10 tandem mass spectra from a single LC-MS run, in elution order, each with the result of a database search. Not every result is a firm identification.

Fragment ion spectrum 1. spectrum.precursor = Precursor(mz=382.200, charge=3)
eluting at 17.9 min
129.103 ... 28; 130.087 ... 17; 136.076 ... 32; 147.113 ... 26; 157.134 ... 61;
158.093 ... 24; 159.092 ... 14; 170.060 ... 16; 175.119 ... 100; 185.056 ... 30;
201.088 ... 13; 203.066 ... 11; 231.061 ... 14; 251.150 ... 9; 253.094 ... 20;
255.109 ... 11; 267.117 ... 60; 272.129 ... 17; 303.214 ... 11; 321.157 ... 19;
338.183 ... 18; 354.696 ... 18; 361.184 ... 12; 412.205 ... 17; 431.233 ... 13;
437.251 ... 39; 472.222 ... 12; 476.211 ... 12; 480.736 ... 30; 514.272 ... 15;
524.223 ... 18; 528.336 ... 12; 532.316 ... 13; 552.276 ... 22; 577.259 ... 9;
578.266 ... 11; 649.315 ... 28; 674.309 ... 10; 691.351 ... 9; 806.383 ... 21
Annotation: 175.119 is y1 | 157.134 is a2 | 437.251 is y3 | 136.076 is immonium Y | 480.736 is y7++ | 158.093 is y1-NH3 | 552.276 is y4 | 806.383 is y6-NH3 | 253.094 is internal-HD | 321.157 is y2-NH3 | 524.223 is internal-HDRD | 338.183 is y2 | 354.696 is y5++ | 412.205 is y6++ | 472.222 is y7-NH3++ | 251.150 is internal-LH | 691.351 is y5-NH3
Assignment: ALHDRDVYR (prob. 0.99)
Theoretical neutral mass: 1143.5785 Da; Intensity explained: 54%; Taxon: Proteus mirabilis; Precursor neutral mass: 1143.578 Da

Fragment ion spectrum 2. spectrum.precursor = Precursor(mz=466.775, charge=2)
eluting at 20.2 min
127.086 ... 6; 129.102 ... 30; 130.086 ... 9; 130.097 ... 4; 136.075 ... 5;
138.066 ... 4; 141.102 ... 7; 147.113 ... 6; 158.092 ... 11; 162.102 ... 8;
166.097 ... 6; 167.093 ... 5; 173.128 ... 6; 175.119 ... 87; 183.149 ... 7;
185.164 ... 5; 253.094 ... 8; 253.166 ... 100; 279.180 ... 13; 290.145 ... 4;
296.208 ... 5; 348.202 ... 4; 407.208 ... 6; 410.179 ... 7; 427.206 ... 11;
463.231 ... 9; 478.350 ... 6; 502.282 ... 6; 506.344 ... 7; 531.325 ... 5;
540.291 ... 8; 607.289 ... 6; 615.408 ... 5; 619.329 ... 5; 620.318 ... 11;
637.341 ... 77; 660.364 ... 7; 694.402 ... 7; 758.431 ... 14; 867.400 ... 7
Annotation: 175.119 is y1 | 637.341 is y5 | 758.431 is b6 | 279.180 is b2-NH3 | 427.206 is y3 | 158.092 is y1-NH3 | 620.318 is y5-NH3 | 463.231 is internal-PLHD | 253.094 is internal-HD | 540.291 is y4 | 506.344 is b4 | 410.179 is y3-NH3 | 478.350 is a4 | 296.208 is b2 | 619.329 is y5-H2O | 290.145 is y2 | 348.202 is internal-PLH
Assignment: (+26.02)-IRPLHDR (prob. 0.85)
Theoretical neutral mass: 931.5352 Da; Intensity explained: 53%; Taxon: Proteus mirabilis; Precursor neutral mass: 931.535 Da

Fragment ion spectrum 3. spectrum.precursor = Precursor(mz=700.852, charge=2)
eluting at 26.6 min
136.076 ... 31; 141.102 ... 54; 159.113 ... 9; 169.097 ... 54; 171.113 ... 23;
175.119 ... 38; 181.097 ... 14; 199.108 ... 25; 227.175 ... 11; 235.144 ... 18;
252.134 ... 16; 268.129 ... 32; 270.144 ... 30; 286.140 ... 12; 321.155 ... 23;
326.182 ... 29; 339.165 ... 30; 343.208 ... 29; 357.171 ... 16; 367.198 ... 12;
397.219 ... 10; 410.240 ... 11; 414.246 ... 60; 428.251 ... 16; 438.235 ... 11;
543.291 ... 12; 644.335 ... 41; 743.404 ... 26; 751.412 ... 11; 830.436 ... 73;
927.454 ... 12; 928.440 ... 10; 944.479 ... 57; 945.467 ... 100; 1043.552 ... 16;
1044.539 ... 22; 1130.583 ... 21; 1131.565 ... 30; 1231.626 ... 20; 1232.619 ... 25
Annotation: 945.467 is y9 | 830.436 is y8 | 414.246 is y4 | 169.097 is b2 | 141.102 is a2 | 644.335 is y6 | 175.119 is y1 | 268.129 is internal-PTS-H2O | 339.165 is b4-H2O | 1131.565 is y11 | 270.144 is b3 | 343.208 is y3 | 326.182 is y3-NH3 | 743.404 is y7 | 199.108 is internal-PT | 1232.619 is y12 | 171.113 is internal-PT-CO | 1044.539 is y10 | 252.134 is b3-H2O | 181.097 is internal-PT-H2O | 543.291 is y5 | 286.140 is internal-PTS | 927.454 is y9-H2O | 438.235 is b5-H2O | 397.219 is y4-NH3 | 928.440 is y9-NH3
Assignment: APTSVN(+0.98)SVTEAPAR (prob. 0.98)
Theoretical neutral mass: 1399.6943 Da; Intensity explained: 75%; Taxon: Proteus mirabilis; Precursor neutral mass: 1399.689 Da

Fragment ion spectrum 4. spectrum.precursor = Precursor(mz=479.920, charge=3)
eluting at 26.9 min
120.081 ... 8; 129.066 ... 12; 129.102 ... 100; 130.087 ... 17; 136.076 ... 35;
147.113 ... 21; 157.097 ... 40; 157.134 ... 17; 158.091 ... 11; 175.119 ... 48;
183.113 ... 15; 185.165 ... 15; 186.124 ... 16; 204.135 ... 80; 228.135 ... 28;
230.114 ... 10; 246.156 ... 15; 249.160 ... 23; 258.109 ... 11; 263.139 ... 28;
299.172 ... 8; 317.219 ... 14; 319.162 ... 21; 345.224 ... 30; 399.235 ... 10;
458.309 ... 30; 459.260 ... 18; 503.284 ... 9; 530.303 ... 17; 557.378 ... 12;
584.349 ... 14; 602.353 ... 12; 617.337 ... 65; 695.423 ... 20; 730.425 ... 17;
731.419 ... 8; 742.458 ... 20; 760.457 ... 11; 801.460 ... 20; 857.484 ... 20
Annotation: 175.119 is y1 | 458.309 is y4 | 345.224 is y3 | 742.458 is y7 | 857.484 is y8 | 246.156 is y2 | 557.378 is y5 | 158.091 is y1-NH3 | 230.114 is b2
Assignment: TQDVHN(+0.98)GQVIVAR (prob. 0.99)
Theoretical neutral mass: 1436.7372 Da; Intensity explained: 21%; Taxon: Proteus mirabilis; Precursor neutral mass: 1436.738 Da

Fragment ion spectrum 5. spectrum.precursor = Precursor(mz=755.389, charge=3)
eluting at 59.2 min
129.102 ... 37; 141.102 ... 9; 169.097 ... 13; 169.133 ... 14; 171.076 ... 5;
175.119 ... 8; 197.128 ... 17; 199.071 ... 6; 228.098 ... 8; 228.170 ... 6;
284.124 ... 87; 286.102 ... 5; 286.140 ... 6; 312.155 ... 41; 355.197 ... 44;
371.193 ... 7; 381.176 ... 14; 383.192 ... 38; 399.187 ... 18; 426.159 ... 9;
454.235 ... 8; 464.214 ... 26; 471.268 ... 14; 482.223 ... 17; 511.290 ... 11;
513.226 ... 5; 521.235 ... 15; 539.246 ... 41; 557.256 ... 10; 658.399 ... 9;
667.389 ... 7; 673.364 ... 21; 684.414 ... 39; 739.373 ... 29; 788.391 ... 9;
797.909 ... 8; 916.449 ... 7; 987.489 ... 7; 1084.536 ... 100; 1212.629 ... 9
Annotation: 1084.536 is y10 | 284.124 is internal-PAD | 312.155 is b3 | 539.246 is b6-H2O | 383.192 is internal-PADV | 673.364 is y6 | 399.187 is b4 | 482.223 is b5-H2O | 197.128 is b2 | 381.176 is b4-H2O | 471.268 is y4 | 169.133 is a2 | 169.097 is internal-PA | 511.290 is internal-PADVK | 557.256 is b6 | 141.102 is internal-PA-CO | 1212.629 is y11 | 788.391 is y7 | 797.909 is y15++ | 175.119 is y1 | 987.489 is y9 | 916.449 is y8 | 371.193 is a4 | 286.140 is internal-ADV | 228.170 is internal-VK
Assignment: (+26.02)-LGDSTGIPADVKPAQDTTPAQR (prob. 0.90)
Theoretical neutral mass: 2263.1444 Da; Intensity explained: 68%; Taxon: Proteus mirabilis; Precursor neutral mass: 2263.145 Da

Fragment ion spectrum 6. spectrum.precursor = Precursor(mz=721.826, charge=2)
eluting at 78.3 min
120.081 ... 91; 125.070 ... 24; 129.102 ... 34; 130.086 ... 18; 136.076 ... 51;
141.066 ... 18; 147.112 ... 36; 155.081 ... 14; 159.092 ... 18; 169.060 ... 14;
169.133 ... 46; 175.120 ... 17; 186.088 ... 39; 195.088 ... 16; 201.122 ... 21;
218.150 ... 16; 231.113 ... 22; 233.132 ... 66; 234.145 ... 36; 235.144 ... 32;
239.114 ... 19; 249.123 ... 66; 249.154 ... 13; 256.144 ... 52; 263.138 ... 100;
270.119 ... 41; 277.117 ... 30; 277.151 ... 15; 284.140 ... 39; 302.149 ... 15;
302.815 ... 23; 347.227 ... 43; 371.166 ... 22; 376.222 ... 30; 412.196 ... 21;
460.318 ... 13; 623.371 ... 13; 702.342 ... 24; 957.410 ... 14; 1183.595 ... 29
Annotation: 120.081 is immonium F | 270.119 is y2 | 186.088 is b2 | 371.166 is y3 | 159.092 is immonium W | 957.410 is y8-NH3 | 169.060 is b2-NH3
Assignment: ANPWQQFAETHN (prob. 0.50)
Precursor neutral mass: 1441.637 Da

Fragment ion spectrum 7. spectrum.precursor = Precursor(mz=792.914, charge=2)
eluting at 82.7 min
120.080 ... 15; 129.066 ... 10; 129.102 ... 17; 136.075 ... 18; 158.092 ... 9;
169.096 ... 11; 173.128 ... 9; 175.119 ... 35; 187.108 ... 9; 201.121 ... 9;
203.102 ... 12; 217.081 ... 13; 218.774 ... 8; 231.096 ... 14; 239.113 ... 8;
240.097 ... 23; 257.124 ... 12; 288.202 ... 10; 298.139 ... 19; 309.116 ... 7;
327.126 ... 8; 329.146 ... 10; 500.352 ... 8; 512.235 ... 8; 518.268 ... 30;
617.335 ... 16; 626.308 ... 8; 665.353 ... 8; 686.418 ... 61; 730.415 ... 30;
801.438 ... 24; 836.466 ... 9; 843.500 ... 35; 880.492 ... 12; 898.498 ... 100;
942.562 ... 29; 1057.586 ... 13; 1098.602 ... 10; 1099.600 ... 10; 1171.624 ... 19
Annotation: 898.498 is y8 | 686.418 is y6 | 175.119 is y1 | 801.438 is y7 | 231.096 is b2 | 257.124 is internal-QQ | 203.102 is a2 | 880.492 is y8-H2O | 1099.600 is y10 isotope | 1098.602 is y10 | 288.202 is y2 | 173.128 is internal-SL-CO | 201.121 is internal-SL | 158.092 is y1-NH3 | 500.352 is y4 | 512.235 is internal-PN(+0.98)GEL
Assignment: TEQQSLPN(+0.98)GELVLR (prob. 0.99)
Theoretical neutral mass: 1583.8155 Da; Intensity explained: 48%; Taxon: Proteus mirabilis; Precursor neutral mass: 1583.813 Da

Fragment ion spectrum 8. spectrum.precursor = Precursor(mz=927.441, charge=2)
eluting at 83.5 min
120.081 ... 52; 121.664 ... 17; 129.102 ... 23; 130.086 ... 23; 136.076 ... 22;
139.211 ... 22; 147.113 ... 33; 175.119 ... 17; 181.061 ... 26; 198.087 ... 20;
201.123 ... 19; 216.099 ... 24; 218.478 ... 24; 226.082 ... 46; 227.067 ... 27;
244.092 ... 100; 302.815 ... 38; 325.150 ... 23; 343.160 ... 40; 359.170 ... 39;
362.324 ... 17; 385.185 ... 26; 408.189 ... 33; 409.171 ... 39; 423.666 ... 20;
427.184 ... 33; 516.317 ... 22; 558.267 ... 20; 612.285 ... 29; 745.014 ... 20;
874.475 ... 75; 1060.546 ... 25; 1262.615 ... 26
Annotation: 244.092 is b2 | 874.475 is y8 | 120.081 is immonium F | 226.082 is b2-H2O | 343.160 is b3 | 359.170 is internal-PFN | 147.113 is y1 | 427.184 is b4-NH3 | 227.067 is b2-NH3 | 1262.615 is y12 | 385.185 is internal-NAQA | 1060.546 is y10 | 216.099 is a2 | 130.086 is y1-NH3 | 325.150 is b3-H2O | 129.102 is y1-H2O | 516.317 is y5 | 558.267 is internal-PFNAQ | 201.123 is internal-VT
Assignment: QDVTFSDGEPFNAQAVK at M+1 (prob. 0.90)
Theoretical neutral mass: 1851.8639 Da; Intensity explained: 66%; Taxon: Proteus mirabilis; Precursor neutral mass: 1852.867 Da (M+1 peak)

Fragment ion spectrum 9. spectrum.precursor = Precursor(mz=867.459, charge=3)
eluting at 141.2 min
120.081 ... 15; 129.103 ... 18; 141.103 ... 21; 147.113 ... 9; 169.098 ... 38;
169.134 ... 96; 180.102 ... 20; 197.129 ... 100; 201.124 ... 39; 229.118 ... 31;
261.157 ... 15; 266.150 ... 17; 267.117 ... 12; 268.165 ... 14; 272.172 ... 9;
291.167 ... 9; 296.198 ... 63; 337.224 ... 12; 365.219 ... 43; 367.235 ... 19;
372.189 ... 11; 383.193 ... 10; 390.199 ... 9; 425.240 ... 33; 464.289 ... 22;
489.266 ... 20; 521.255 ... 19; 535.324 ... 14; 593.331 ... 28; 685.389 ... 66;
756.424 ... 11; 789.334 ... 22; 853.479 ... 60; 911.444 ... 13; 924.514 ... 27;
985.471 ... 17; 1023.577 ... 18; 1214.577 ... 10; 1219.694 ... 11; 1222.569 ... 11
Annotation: 685.389 is y6 | 296.198 is internal-PVV | 853.479 is y8 | 365.219 is internal-PAPV | 425.240 is internal-PVVE | 593.331 is internal-PAPVVE | 924.514 is y9 | 464.289 is internal-PAPVV | 789.334 is b7 | 489.266 is y4 | 367.235 is internal-APVV | 129.103 is y1-H2O | 1023.577 is y10 | 266.150 is internal-PAP | 985.471 is b9 | 120.081 is immonium F | 261.157 is y2 | 535.324 is internal-PAPVVA | 268.165 is internal-APV | 372.189 is y3-H2O | 756.424 is y7 | 1219.694 is y12 | 147.113 is y1 | 390.199 is y3
Assignment: FN(+0.98)QETPAPVVEPAPVVAPAPVVENK (prob. 0.90)
Theoretical neutral mass: 2599.3534 Da; Intensity explained: 57%; Taxon: Proteus mirabilis; Precursor neutral mass: 2599.355 Da

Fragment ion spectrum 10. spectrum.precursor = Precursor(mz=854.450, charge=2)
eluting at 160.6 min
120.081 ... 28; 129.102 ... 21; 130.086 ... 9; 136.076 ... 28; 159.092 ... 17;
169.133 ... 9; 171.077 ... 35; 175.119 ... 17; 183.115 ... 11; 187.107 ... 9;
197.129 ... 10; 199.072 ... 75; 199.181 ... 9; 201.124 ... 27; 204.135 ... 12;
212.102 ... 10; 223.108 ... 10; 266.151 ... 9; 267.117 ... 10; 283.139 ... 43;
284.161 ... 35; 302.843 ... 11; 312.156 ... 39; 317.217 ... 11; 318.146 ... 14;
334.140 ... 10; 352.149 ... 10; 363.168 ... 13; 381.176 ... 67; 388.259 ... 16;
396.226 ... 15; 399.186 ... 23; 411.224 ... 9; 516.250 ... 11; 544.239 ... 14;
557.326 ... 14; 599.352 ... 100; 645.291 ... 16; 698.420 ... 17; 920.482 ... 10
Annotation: 599.352 is y6 | 199.072 is b2 | 381.176 is b4-H2O | 283.139 is internal-PNA | 312.156 is b3 | 284.161 is a3 | 171.077 is a2 | 136.076 is immonium Y | 120.081 is immonium F | 201.124 is internal-IS | 399.186 is b4 | 129.102 is y1-H2O | 698.420 is y7 | 645.291 is b6-H2O | 388.259 is y4 | 396.226 is internal-PNAL | 544.239 is b5-H2O | 204.135 is y2 | 317.217 is y3 | 183.115 is internal-IS-H2O | 334.140 is internal-SYT-H2O | 197.129 is internal-VP | 212.102 is internal-PN | 352.149 is internal-SYT | 169.133 is internal-VP-CO | 130.086 is y1-NH3 | 187.107 is y2-NH3
Assignment: (+26.02)-DGISYTFSIVPNALGK (prob. 0.90)
Theoretical neutral mass: 1706.8879 Da; Intensity explained: 82%; Taxon: Proteus mirabilis; Precursor neutral mass: 1706.885 Da

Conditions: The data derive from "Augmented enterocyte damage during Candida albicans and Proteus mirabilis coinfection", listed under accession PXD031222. Organisms in this study: Candida albicans and Proteus mirabilis HI4320. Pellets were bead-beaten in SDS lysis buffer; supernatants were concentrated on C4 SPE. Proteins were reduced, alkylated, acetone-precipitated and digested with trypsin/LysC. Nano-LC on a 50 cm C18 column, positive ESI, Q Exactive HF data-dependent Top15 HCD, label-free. The sample: strain: HI4320; medium: KBM cell culture medium; treatment: none (unconditioned medium); time: 5 h. Protease for the digest: trypsin. What were the spectra measured on? Q Exactive HF.